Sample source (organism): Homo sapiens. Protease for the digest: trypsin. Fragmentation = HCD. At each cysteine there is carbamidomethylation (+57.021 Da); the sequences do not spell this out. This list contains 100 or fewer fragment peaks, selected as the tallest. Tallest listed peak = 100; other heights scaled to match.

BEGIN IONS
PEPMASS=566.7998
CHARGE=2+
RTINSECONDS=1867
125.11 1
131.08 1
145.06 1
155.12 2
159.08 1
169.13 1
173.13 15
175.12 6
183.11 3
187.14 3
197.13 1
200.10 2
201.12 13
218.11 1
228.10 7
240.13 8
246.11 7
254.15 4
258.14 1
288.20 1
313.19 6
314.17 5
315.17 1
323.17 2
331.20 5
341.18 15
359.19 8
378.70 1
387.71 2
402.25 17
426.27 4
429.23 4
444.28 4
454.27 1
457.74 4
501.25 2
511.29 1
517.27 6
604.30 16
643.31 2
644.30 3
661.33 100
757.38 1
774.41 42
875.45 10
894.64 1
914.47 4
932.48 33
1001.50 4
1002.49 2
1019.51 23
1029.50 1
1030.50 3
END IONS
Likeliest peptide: LSGTLGSDNLR - 99%
Elemental formula: C46H81N15O18
Precursor mass error: -3.0 ppm
Cleavages seen: 10 of 10
Protein: Interferon epsilon (IFNE, Q86WN2)
Observed mass: 1131.585 Da
Residues whose order the peaks leave open: none
Peaks accounted for: internal GT-CO at 131.08; internal SG at 145.06; internal GT at 159.08; a(2) at 173.13; y(1) at 175.12; b(2)-H2O at 183.11; b(2) at 201.12; internal SGT-H2O at 228.10; b(3)-H2O at 240.13; internal SGT at 246.11; b(3) at 258.14; y(2) at 288.20; a(4) at 331.20; b(4)-H2O at 341.18; b(4) at 359.19; y(7)-H2O++ at 378.70; y(7)++ at 387.71; y(3) at 402.25; y(8)-H2O++ at 429.23; b(5)-H2O at 454.27; y(9)-H2O++ at 457.74; y(10)-H2O++ at 501.25; b(6)-H2O at 511.29; y(4) at 517.27; y(5) at 604.30; y(6)-H2O at 643.31; y(6)-NH3 at 644.30; y(6) at 661.33; y(7)-NH3 at 757.38; y(7) at 774.41; y(8) at 875.45; y(9)-H2O at 914.47; y(9) at 932.48; y(10)-H2O at 1001.50; y(10) at 1019.51